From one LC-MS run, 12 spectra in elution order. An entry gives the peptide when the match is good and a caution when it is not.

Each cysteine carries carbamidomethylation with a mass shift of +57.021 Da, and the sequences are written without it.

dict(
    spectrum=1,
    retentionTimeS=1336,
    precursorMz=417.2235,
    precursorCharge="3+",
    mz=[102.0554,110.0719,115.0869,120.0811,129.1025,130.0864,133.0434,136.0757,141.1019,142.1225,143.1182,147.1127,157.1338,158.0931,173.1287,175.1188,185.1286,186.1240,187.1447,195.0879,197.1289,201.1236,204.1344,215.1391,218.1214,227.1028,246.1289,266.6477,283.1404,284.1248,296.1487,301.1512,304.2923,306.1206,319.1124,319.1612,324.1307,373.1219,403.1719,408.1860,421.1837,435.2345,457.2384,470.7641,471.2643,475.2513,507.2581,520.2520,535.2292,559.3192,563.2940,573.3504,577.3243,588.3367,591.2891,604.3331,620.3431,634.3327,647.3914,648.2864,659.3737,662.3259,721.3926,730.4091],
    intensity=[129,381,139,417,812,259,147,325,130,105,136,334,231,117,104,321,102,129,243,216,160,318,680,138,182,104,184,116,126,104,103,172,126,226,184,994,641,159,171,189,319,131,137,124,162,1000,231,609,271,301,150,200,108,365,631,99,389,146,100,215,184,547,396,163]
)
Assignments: nothing assigned
Potential peptides: unidentified

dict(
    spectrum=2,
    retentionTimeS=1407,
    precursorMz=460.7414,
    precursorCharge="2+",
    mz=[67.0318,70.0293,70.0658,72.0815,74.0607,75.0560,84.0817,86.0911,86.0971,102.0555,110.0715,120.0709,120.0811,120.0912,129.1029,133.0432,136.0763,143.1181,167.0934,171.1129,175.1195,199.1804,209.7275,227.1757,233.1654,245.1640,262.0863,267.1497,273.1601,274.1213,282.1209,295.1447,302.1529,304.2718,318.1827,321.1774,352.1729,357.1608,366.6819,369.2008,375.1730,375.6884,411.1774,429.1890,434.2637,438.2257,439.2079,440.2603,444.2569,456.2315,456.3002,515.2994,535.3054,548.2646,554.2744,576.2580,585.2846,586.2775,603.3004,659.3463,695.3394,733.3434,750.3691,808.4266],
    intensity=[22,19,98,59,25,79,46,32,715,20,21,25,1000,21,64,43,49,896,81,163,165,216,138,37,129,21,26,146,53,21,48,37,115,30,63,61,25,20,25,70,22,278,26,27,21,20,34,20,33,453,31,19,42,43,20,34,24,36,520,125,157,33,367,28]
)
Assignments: nothing assigned
Potential peptides: no peptide assigned
A peptide near this m/z would explain some peaks: LLCTLSSK (2+, m/z 461.26): b2 227.1757, y3 321.1774, y4 434.2637, y5 535.3054, y6 695.3394, y7 808.4266

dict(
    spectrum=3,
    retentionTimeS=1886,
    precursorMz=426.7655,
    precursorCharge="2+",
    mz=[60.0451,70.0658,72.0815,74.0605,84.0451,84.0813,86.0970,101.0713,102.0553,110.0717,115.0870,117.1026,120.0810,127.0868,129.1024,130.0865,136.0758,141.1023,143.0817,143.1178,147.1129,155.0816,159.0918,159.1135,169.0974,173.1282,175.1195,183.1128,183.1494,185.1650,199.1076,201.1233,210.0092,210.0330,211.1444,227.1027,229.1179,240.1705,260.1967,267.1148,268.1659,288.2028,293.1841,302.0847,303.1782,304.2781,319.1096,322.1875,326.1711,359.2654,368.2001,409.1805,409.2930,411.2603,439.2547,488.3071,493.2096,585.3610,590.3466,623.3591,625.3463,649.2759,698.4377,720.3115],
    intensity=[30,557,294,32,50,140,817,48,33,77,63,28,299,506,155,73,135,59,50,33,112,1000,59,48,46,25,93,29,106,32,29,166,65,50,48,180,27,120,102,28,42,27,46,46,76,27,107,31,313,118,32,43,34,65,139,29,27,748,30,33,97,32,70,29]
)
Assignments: nothing assigned
Potential peptides: none found

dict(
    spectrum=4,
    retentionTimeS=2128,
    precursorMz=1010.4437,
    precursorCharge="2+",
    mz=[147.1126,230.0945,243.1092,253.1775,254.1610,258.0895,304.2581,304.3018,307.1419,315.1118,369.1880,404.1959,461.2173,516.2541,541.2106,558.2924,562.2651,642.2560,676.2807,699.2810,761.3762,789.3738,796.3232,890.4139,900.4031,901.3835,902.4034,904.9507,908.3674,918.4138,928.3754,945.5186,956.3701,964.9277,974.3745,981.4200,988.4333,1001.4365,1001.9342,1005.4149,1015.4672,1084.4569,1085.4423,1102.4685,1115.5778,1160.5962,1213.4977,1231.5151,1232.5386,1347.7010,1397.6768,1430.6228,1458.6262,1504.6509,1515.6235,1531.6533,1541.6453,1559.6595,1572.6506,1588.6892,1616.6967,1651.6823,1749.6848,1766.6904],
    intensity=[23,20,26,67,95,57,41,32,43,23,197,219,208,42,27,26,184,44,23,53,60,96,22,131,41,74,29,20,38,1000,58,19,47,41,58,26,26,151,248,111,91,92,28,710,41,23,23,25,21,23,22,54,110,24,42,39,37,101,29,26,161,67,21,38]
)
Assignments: nothing assigned
Potential peptides: not identified

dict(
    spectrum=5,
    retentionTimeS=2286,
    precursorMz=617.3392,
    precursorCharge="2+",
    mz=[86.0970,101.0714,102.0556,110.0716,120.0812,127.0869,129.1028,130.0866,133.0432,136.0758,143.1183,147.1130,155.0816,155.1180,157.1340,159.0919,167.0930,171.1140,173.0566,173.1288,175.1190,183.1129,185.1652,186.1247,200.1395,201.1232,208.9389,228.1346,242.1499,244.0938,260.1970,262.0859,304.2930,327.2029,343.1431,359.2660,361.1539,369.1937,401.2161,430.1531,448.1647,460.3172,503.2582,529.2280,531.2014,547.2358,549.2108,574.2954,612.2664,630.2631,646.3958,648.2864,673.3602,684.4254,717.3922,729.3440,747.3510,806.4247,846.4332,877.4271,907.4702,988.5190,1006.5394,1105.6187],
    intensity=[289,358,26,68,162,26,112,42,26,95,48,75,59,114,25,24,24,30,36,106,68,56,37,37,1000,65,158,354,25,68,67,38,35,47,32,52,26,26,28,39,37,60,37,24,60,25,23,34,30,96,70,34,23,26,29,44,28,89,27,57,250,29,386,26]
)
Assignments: nothing assigned
Potential peptides: not identified

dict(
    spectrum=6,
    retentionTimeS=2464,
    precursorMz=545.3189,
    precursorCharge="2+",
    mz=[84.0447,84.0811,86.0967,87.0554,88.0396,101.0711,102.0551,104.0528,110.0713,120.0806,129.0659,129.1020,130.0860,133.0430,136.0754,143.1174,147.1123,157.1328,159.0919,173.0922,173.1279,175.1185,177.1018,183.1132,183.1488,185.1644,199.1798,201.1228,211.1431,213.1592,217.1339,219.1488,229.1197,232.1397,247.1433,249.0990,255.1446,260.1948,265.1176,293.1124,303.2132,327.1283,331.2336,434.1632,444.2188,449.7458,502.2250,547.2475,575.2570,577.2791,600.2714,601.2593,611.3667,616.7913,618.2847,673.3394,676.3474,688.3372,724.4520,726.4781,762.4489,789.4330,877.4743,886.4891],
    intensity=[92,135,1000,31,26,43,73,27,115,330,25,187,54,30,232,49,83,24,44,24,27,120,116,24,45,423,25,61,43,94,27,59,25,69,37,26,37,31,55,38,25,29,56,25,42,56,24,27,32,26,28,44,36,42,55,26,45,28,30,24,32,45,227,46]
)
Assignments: nothing assigned
Potential peptides: unassigned

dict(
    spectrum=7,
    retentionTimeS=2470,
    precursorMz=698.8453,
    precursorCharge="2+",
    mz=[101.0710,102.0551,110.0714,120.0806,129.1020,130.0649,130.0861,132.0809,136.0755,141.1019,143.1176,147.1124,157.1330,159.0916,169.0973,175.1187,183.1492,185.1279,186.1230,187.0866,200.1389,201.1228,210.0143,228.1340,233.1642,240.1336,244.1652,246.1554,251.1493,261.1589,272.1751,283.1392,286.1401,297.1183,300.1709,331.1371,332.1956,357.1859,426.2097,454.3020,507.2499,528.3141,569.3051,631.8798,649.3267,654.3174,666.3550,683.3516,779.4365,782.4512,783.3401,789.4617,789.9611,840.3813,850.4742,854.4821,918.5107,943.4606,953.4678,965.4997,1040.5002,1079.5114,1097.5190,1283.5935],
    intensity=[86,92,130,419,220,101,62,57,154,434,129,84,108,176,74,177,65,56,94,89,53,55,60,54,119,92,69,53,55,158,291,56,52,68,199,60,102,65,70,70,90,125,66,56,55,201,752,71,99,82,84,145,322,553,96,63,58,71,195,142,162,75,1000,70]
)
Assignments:
* 175.1187 = y1
* 507.2499 = y5
* 654.3174 = y6
* 840.3813 = y8
* 953.4678 = y9
* 1040.5002 = y10
* 1097.5190 = y11
* 1283.5935 = y12
* 300.1709 = b2
* 357.1859 = b3
* 1079.5114 = y11-H2O
* 426.2097 = b4-H2O
* 272.1751 = a2
* 201.1228 = SL internal
* 331.1371 = WGS internal
* 102.0551 = immonium E
* 120.0806 = immonium F
* 159.0916 = immonium W
Potential peptides:
#1 IWGSLGEFSSGTR | 99%
Monoisotopic mass: 1395.6783 Da | Precursor error: -1.6 ppm | Source protein: Rhoptry neck protein RON3 (TGGT1_223920, S7UWM8) | Residues: 1176-1188 | Species: Toxoplasma gondii

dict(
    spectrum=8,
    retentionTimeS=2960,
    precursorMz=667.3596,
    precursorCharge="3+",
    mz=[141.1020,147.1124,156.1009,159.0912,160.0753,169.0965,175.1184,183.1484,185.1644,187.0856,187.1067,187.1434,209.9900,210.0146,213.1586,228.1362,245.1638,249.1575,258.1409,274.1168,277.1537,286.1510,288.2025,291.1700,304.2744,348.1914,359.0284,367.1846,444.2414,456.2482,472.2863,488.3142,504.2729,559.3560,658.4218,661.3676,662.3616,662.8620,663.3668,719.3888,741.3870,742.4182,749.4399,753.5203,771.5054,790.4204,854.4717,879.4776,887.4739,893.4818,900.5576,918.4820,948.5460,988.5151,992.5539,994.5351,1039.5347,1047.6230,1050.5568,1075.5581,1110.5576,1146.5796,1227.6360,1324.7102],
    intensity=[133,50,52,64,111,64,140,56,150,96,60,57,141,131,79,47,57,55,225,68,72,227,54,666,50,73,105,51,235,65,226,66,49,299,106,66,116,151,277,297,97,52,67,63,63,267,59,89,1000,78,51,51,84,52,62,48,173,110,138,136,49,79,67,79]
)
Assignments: nothing assigned
Potential peptides: no confident match

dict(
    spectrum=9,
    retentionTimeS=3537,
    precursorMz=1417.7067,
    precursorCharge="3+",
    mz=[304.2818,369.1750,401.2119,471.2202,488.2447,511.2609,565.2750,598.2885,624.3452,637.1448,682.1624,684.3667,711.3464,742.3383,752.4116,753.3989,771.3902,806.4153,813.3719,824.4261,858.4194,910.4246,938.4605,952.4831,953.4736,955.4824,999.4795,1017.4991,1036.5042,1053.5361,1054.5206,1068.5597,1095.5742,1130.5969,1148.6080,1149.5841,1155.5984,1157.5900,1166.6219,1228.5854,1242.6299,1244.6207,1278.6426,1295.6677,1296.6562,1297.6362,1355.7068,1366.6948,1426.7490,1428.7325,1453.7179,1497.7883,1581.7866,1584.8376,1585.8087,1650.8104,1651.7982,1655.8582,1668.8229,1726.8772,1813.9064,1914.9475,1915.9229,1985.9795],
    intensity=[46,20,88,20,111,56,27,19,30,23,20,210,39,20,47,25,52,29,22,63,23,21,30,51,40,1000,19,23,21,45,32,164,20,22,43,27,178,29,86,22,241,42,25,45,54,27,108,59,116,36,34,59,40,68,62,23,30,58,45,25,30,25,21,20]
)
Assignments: nothing assigned
Potential peptides: no confident match

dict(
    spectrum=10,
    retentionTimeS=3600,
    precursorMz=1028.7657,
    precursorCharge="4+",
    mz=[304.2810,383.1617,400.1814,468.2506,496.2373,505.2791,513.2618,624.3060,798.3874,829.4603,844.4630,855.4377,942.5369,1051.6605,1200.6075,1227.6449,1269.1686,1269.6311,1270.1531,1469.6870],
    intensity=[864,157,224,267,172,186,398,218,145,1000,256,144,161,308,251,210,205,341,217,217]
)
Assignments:
* 505.2791 = y5
* 829.4603 = y8
* 942.5369 = y9
* 1269.1686 = y25(2+)
* 1200.6075 = y35(3+)
* 400.1814 = b4
* 513.2618 = b5
* 383.1617 = b4-NH3
* 496.2373 = b5-NH3
* 624.3060 = b6-NH3
Potential peptides:
#1 GLDNLQGMSGLFDNLGTDSDGEHKLGNLASLLPNLGMIGK | 60%
#2 another sequence or form | 40%

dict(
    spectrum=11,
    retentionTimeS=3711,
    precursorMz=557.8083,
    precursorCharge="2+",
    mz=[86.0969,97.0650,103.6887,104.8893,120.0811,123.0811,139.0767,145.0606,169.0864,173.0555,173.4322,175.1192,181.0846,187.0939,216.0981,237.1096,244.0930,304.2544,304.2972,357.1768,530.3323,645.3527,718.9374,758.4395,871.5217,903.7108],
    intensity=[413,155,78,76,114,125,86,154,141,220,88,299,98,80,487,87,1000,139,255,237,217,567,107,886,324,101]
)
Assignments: nothing assigned
Potential peptides: no reliable match

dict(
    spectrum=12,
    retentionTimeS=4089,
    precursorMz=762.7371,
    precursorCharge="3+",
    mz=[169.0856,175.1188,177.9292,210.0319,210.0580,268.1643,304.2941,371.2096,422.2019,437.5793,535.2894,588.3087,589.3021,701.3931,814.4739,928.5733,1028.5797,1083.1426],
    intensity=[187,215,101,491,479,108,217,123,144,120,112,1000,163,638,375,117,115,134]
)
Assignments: nothing assigned
Potential peptides: unassigned

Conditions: The sample was prepared from Toxoplasma gondii GT1. The study characterises Daughter Cell Scaffold proteins (DCS1, DCS2, PP2A-B2/DCS3) needed for cytokinetic abscission in Toxoplasma gondii tachyzoites. HA-tagged auxin-degradable strains and the parental Tir1 strain were used in anti-HA co-immunoprecipitations, with input and bound fractions analysed by mass spectrometry to find interacting partners. Sample conditions: material: tachyzoites. enzyme=trypsin. Instrument = Q Exactive.